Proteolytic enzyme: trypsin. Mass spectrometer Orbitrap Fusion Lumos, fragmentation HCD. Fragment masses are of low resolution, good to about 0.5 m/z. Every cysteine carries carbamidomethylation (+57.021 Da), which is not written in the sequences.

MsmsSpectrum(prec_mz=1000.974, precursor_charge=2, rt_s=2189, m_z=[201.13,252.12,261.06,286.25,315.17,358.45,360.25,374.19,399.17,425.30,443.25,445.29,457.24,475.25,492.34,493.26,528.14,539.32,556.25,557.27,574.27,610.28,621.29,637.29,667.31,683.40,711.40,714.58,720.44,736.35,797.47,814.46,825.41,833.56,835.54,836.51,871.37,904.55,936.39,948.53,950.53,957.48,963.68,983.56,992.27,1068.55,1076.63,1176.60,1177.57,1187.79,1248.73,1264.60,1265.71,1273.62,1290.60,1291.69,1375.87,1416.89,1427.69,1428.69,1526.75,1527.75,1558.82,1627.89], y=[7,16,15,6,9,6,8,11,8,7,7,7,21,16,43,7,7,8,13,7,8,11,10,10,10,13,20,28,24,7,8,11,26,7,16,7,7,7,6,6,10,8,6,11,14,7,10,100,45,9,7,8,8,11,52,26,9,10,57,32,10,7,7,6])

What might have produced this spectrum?
MELTVHNPEDDLDGFIR (confidence 99%)

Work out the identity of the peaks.
b2 (261.06); b3 (374.19); b4-H2O (457.24); b4 (475.25); y4 (492.34); y4 iso1 (493.26); b5-H2O (556.25); b5 (574.27); a6 (683.40); b6 (711.40); y12²⁺ (714.58); y6 (720.44); a7 (797.47); y14²⁺ (814.46); b7 (825.41); y7 (835.54); y7 iso1 (836.51); b8-H2O (904.55); y8 (950.53); parent-H2O²⁺ (992.27); y10 (1176.60); y10 iso1 (1177.57); b11-NH3 (1264.60); b11-NH3 iso1 (1265.71); y11-NH3 (1273.62); y11 (1290.60); y11 iso1 (1291.69); y12 (1427.69); y12 iso1 (1428.69); y13 (1526.75); y13 iso1 (1527.75); y14 (1627.89)

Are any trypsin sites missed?
None present.

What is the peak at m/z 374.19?
The m/z 374.19 peak is b3, meaning the first 3 residues (MEL), charge 1+.

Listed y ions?
y4, y6, y7, y8, y10, y11, y12, y13 and y14.